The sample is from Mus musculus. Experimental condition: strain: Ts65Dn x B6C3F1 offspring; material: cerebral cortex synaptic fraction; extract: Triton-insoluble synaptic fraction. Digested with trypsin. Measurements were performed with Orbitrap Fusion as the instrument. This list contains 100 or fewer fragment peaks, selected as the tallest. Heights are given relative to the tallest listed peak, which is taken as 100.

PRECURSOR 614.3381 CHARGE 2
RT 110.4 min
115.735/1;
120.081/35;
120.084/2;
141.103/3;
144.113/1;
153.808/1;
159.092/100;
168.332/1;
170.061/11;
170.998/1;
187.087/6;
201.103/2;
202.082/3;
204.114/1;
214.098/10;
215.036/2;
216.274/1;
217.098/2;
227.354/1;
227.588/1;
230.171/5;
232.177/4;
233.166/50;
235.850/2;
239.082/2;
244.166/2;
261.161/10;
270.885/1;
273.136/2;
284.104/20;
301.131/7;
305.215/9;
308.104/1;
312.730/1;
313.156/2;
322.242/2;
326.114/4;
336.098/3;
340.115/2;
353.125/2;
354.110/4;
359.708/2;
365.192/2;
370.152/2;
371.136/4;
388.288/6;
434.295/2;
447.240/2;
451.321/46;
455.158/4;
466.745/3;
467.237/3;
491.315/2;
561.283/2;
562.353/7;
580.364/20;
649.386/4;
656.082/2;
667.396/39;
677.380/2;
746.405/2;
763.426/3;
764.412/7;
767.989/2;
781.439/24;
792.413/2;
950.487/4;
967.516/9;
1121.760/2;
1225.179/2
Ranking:
- FIWNSEK(tmtpro) 0.98
Formula: C52[13C]7H87N11[15N]2O15
Theoretical neutral mass: 1226.6620 Da
Precursor mass error: -0.3 ppm
Cleavages seen: 5 of 6
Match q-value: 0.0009
Protein match: Sodium/potassium-transporting ATPase subunit beta-1 (Atp1b1, P14094)
Residues: 15-21
Protein's organism: Mus musculus
Matched peaks: 120.08 (immonium F), 159.09 (immonium W), 202.08 (NS internal), 233.17 (a2), 261.16 (b2), 273.14 (WN-CO internal), 301.13 (WN internal), 305.22 (intact tag), 434.30 (y1-NH3), 447.24 (b3), 451.32 (y1), 561.28 (b4), 562.35 (y2-H2O), 580.36 (y2), 649.39 (y3-H2O), 667.40 (y3), 763.43 (y4-H2O), 764.41 (y4-NH3), 781.44 (y4), 950.49 (y5-NH3), 967.52 (y5)